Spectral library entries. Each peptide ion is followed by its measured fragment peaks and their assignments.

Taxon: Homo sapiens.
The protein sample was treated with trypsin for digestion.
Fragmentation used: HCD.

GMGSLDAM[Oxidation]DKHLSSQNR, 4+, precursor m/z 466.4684
101.0714 5 Q immonium
102.0552 8
104.0534 6 M immonium
110.0714 14 H immonium
113.0711 100
117.0661 7
120.0808 12
129.1023 37
130.0857 9
136.0758 10
141.0661 3
145.0609 9
147.1131 10
157.1335 5
161.0742 31 a2
173.1277 13
175.1192 14 y1
187.1078 2
189.0693 12 b2
197.1289 5
201.1233 7
203.1021 3
207.1135 4
215.1394 4
229.1194 4
237.1229 22
240.1336 10
244.1298 4
244.1650 4
246.1258 2
262.1415 6
272.1715 8
421.2164 6 y7++
423.2166 4
434.2512 5
434.8809 4 y11+++
449.2443 7
458.2372 4
458.7376 4
478.2129 9
485.2664 4 y8++
504.2521 7 y4
510.9164 7 y13+++
520.2565 5
543.2860 5
558.9335 9 y15+++
584.2860 5
591.2850 25 y5
603.2985 8
616.3010 5 y10++
619.8153 10 y11-CH4SO++
625.3345 2
651.8171 9 y11++
667.2866 9
676.3128 5
677.3273 12 y12-CH4SO++
704.3732 12 y6
709.3257 19 y12++
720.3416 2
733.8751 4 y13-CH4SO++
748.3550 5
765.8682 5 y13++
766.3733 6 y13++ isotope
841.4308 10 y7
How sure: 99%

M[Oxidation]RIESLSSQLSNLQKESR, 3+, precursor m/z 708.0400
101.0714 40 Q immonium
102.0556 11 E immonium
105.0663 8
110.0718 18
120.0812 18
129.1024 46
136.0757 23
138.0553 8
147.1128 9
155.0817 13
157.0610 12 internal-SS-H2O
158.0925 7 y1-NH3
173.1285 13 internal-SL-CO
175.0720 9 internal-SS
175.1190 33 y1
200.1393 9
201.1234 12 internal-SL
202.0822 12 internal-SN
216.0975 17 internal-SQ
226.1546 11
240.1315 7
242.1496 10 internal-QL
262.1509 53 y2
315.1672 8 internal-LSN
359.6989 9
391.1931 18 y3
408.2072 10 b7-H2O++
417.2131 15 b7++
451.7222 8 b8-H2O++
481.2565 16 y8++
513.3099 9
519.2900 30 y4
546.2712 14 b4
569.3074 11 b5-CH4SO
593.3191 8 y10-NH3++
615.2902 11 b5-H2O
630.3209 11 y5-NH3
633.3020 30 b5
647.3477 40 y5
681.0275 10
682.3936 12
686.7014 25 p-CH4SO+++
702.3607 9 p-NH3+++
718.3895 8 a6
746.3863 46 b6
760.4335 29 y6
769.4215 15 b7-CH4SO
800.4292 11
815.4076 11 b7-H2O
833.4185 30 b7
856.4517 11 b8-CH4SO
857.4466 17 y7-NH3
861.3810 9
874.4731 42 y7
902.4415 14 b8-H2O
920.4503 19 b8
931.4737 8
944.4805 28 y8-NH3
956.5111 9
961.5057 100 y8
984.5104 25 b9-CH4SO
1048.5082 36 b9
1057.5677 10 y9-NH3
1074.5902 35 y9
How sure: 90%